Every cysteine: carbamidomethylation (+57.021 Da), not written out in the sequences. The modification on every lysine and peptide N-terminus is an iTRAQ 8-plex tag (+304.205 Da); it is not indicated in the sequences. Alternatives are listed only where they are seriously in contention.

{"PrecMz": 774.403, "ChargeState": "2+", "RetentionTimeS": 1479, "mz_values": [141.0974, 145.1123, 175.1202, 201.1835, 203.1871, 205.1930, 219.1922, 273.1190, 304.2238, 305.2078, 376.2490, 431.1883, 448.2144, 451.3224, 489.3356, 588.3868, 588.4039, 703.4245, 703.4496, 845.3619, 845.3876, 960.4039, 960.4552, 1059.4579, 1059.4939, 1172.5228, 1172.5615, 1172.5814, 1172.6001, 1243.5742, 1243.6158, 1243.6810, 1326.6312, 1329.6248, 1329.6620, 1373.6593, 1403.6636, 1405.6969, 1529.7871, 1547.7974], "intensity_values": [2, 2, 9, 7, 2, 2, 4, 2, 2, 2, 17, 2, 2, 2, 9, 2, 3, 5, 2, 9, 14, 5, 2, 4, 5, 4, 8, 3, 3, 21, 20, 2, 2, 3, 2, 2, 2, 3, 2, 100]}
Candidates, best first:
#1 ALVDSFYGTDR	99%
Mods: only the fixed ones; Theoretical neutral mass: 1546.7934 Da; Intensity explained: 61%; Bond coverage: 6 of 10; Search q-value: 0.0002; Protein match: Plastid lipid-associated protein/fibrillin conserved domain-containing protein (Ahy_A04g021162, A0A445DJV5); Residues: 90-100; Species: Arachis hypogaea; Observed mass: 1546.791 Da; Stretches of unproven order: S5-Y7, G8-D10
Peak labels: 175.1202 = y1, 273.1190 = y2-NH3, 376.2490 = b1, 431.1883 = y4-NH3, 448.2144 = y4, 489.3356 = b2, 588.4039 = b3, 703.4245 = b4, 845.3876 = y7, 960.4039 = y8, 1059.4579 = y9, 1172.5615 = y10, 1547.7974 = prec

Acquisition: The material is from Arachis hypogaea. The protease used was trypsin. The spectra were recorded on TripleTOF 5600.